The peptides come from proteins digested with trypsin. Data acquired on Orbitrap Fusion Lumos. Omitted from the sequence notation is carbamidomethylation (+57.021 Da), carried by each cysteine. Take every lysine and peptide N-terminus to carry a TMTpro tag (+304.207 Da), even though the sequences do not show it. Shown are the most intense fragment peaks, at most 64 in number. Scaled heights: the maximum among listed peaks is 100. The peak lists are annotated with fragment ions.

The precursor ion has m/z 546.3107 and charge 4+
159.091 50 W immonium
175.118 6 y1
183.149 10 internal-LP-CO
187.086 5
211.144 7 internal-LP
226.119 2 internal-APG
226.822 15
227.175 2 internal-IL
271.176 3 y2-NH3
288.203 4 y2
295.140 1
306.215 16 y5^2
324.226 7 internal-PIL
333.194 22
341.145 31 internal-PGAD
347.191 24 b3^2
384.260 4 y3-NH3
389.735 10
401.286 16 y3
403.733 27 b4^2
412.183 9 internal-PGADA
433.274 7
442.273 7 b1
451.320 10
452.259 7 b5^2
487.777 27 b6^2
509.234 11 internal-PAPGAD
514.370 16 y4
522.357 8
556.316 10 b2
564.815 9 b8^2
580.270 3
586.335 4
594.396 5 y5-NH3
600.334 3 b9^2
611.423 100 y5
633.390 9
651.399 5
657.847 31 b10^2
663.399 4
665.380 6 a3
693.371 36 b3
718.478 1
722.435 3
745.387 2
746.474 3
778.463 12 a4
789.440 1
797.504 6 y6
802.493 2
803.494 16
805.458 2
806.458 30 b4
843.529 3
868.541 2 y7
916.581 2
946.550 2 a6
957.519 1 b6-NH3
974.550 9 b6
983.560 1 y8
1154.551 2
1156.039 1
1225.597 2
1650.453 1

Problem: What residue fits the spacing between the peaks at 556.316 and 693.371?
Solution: gap=137.055; residue=histidine (H); residue mass=137.059

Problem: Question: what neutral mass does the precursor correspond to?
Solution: (m/z − 1.00728) × 4 = 2181.214 Da.

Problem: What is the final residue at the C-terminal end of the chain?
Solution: Arginine [R].

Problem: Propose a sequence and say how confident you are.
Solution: HNHLPAPGADAWPILIR
Conf.: 99%
Likely co-fragmented peptide: GLTGLGLAEAK/3 at m/z 546.67, with 451.32 y1; 522.36 y2; 633.39 b4; 651.40 y3; 722.44 y4; 746.47 b5; 803.49 b6; 916.58 b7